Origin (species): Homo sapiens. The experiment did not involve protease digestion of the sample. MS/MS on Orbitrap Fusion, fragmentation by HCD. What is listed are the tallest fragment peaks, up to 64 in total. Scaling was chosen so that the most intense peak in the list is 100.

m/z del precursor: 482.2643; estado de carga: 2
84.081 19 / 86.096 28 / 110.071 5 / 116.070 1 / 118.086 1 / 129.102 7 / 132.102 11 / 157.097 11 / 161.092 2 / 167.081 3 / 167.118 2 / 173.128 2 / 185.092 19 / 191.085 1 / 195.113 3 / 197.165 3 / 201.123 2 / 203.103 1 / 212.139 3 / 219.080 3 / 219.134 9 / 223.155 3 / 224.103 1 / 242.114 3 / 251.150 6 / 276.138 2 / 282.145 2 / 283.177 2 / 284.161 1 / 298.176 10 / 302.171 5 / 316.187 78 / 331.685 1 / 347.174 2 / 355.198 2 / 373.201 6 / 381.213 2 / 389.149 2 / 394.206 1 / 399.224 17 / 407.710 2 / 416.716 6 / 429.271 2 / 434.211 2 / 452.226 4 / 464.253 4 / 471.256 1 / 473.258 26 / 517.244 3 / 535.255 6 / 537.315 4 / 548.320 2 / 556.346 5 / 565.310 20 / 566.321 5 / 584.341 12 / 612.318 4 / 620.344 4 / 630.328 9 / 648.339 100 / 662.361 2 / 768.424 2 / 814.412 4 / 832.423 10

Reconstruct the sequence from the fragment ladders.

Precursor m/z 482.2643 at 2+ works out to 962.514 Da neutral mass.

y ions, from the C-terminus, starting at water plus a proton (19.018):
y1 132.102: +113.084 = L/I
y2 219.134: +87.032 = S
y3 316.187: +97.053 = P
y4 429.271: +113.084 = L/I
From the final y ion to the full peptide (MH+): 534.25 = residues left unassigned

b series, read from the N-terminus, starting from a proton (1.007):
b2 276.138: +275.131 = a gap that could be F + Q, or K + M(+15.99)
b3 347.174: +71.036 = A
b4 434.211: +87.037 = S
b5 535.255: +101.044 = T
b6 648.339: +113.084 = L/I
b8 832.423: +184.084 = a gap that could be P + S
Between the last b ion and the whole peptide (MH+ - H2O): 113.09 = L/I

From these steps alone: <gap 275.131>ASTLPSL. L = Leu or Ile.

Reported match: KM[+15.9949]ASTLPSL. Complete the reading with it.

275.131 = KM[+15.9949] (calculated 275.130)
Calculated mass 962.511 Da; observed 962.514 Da.

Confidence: very high, 99%
Interpreted peaks: 84.081 -> imm K-NH3, 86.096 -> imm L/I, 132.102 -> y1, 157.097 -> int PS-CO, 167.081 -> int PS-H2O, 185.092 -> int PS, 191.085 -> int M[+15.9949]A-CO, 201.123 -> y2-H2O, 212.139 -> b2-CH4SO, 219.080 -> int M[+15.9949]A, 219.134 -> y2, 276.138 -> b2, 283.177 -> b3-CH4SO, 284.161 -> int STL-H2O, 298.176 -> y3-H2O, 302.171 -> int STL, 316.187 -> y3, 347.174 -> b3, 373.201 -> b7++, 399.224 -> int STLP, 407.710 -> b8-H2O++, 416.716 -> b8++, 429.271 -> y4, 434.211 -> b4, 471.256 -> b5-CH4SO, 473.258 -> precursor-H2O++, 517.244 -> b5-H2O, 535.255 -> b5, 584.341 -> b6-CH4SO, 620.344 -> a6, 630.328 -> b6-H2O, 648.339 -> b6, 768.424 -> b8-CH4SO, 814.412 -> b8-H2O, 832.423 -> b8